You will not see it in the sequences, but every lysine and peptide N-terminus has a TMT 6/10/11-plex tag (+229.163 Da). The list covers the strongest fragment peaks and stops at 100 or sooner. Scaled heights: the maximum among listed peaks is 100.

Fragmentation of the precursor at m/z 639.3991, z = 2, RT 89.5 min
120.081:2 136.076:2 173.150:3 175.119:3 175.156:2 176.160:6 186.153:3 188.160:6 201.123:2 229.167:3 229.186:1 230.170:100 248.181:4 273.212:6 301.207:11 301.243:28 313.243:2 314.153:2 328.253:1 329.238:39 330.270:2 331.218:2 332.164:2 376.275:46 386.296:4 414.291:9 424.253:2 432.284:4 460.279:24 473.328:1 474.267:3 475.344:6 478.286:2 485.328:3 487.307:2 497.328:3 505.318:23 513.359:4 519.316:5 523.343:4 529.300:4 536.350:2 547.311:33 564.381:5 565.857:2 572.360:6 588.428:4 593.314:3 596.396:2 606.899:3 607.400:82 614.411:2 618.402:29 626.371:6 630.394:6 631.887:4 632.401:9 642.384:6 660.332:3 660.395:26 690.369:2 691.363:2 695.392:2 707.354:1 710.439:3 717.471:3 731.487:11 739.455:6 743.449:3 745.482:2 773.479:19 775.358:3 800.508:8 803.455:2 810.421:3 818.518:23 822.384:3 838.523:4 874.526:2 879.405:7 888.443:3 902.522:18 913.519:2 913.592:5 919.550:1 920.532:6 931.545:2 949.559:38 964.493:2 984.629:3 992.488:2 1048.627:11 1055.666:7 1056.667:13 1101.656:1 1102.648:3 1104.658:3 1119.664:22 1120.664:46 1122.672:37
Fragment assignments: [(376.275, "y1"), (505.318, "y2"), (618.402, "y3"), (731.487, "y4"), (818.518, "y5"), (949.559, "y6"), (329.238, "b1"), (460.279, "b2"), (547.311, "b3"), (660.395, "b4"), (773.479, "b5"), (902.522, "b6"), (487.307, "y2-H2O"), (800.508, "y5-H2O"), (931.545, "y6-H2O"), (529.300, "b3-H2O"), (642.384, "b4-H2O"), (301.243, "a1"), (432.284, "a2"), (519.316, "a3"), (632.401, "a4"), (745.482, "a5"), (874.526, "a6"), (630.394, "prec-H2O++"), (201.123, "internal SI"), (314.153, "internal MSI-H2O"), (332.164, "internal MSI"), (230.170, "tag ion")]
Sequence: VMSILEK (0.99)
PTMs: only the fixed ones
Formula: C52[13C]8H106N10[15N]2O15S
Protein match: Quaking related 54B, isoform E (qkr54B, A0A0B4KFT9)
Protein positions: 303-309
Observed mass: 1276.784 Da
Residues the ladder does not order: none

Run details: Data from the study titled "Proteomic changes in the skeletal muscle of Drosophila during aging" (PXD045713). Species of origin: Drosophila melanogaster. Recorded for this sample: run type: fraction series; strain: w1118; material: thorax (skeletal muscle), male; mixed conditions: age 1 week and 8 weeks; fraction: 9. Proteolytic enzyme: trypsin. The measurements used Orbitrap Fusion as the mass spectrometer and HCD for fragmentation.